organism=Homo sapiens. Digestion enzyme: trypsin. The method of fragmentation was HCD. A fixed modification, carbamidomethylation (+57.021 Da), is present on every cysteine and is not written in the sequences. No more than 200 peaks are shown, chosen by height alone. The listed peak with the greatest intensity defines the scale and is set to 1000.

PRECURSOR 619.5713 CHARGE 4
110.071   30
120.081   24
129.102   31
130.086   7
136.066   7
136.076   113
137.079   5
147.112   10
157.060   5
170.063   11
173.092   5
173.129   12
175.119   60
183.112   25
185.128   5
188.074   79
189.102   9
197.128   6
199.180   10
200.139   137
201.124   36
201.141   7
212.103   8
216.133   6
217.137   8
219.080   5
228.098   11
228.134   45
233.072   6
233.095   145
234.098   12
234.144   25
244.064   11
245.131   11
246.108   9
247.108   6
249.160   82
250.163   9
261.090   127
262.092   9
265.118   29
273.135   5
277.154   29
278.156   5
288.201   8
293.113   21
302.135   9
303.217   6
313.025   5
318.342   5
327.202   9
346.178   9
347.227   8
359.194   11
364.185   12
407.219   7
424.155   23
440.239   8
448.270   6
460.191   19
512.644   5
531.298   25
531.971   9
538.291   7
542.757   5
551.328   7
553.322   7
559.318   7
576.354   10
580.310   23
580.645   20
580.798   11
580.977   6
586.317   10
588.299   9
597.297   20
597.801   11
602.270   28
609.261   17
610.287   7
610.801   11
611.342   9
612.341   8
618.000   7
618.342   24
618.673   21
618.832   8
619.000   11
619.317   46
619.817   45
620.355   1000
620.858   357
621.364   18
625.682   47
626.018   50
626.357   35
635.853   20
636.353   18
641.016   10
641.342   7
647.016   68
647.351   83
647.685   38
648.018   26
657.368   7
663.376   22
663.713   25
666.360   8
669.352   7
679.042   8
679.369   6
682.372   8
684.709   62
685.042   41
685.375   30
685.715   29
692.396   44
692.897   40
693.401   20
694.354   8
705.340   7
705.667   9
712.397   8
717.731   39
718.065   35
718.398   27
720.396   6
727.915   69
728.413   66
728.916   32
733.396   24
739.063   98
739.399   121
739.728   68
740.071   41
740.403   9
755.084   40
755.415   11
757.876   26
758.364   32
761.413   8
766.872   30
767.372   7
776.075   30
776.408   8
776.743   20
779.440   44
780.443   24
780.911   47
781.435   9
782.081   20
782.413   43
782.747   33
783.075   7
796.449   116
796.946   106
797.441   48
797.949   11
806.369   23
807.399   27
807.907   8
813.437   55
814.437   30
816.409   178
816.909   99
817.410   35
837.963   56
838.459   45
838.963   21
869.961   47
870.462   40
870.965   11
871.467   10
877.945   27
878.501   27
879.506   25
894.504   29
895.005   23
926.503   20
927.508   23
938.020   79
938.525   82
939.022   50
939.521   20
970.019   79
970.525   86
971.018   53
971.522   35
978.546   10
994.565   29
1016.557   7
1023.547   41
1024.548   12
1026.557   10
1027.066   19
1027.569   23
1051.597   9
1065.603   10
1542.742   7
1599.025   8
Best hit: MEYLSLM(ox)HAIVRTTPYLQHR [0.99]
Modifications: oxidation on M7; Molecular formula: C110H175N31O30S2; Bonds covered: 15 of 19; Protein match: NCK-interacting protein with SH3 domain (NCKIPSD, Q9NZQ3); Position in protein: 658-677; Taxon: Homo sapiens; Measured neutral mass: 2474.256 Da; Order taken from the database: R12-T14, P15-Y16, Q18-H19
Ion assignments:
175.119	y1
440.239	y3
553.322	y4
813.437	y6
407.219	y6^2+
586.317	y9^2+
635.853	y10^2+
692.396	y11^2+
727.915	y12^2+
796.449	y13^2+
531.298	y13^3+
869.961	y14^2+
580.310	y14^3+
926.503	y15^2+
970.019	y16^2+
647.016	y16^3+
1026.557	y17^2+
684.709	y17^3+
739.063	y18^3+
782.081	y19^3+
261.090	b2
424.155	b3
837.963	y14-CH4SO^2+
894.504	y15-CH4SO^2+
938.020	y16-CH4SO^2+
994.565	y17-CH4SO^2+
233.095	a2
346.178	int YLS-H2O
364.185	int YLS
110.071	H immonium
136.076	Y immonium
137.079	Y immonium isotope
234.098	a2 isotope
262.092	b2 isotope
580.645	y14^3+ isotope
580.977	y14^3+ 2nd isotope
636.353	y10^2+ isotope
647.351	y16^3+ isotope
647.685	y16^3+ 2nd isotope
648.018	y16^3+ 3rd isotope
685.042	y17^3+ isotope
685.375	y17^3+ 2nd isotope
685.715	y17^3+ 3rd isotope
692.897	y11^2+ isotope
693.401	y11^2+ 2nd isotope
728.413	y12^2+ isotope
728.916	y12^2+ 2nd isotope
739.399	y18^3+ isotope
739.728	y18^3+ 2nd isotope
782.413	y19^3+ isotope
782.747	y19^3+ 2nd isotope
783.075	y19^3+ 3rd isotope
796.946	y13^2+ isotope
797.441	y13^2+ 2nd isotope
797.949	y13^2+ 3rd isotope
814.437	y6 isotope
838.459	y14-CH4SO^2+ isotope
838.963	y14-CH4SO^2+ 2nd isotope
870.462	y14^2+ isotope
870.965	y14^2+ 2nd isotope
871.467	y14^2+ 3rd isotope
895.005	y15-CH4SO^2+ isotope
938.525	y16-CH4SO^2+ isotope
939.022	y16-CH4SO^2+ 2nd isotope
939.521	y16-CH4SO^2+ 3rd isotope
970.525	y16^2+ isotope
971.018	y16^2+ 2nd isotope
971.522	y16^2+ 3rd isotope
1027.066	y17^2+ isotope
1027.569	y17^2+ 2nd isotope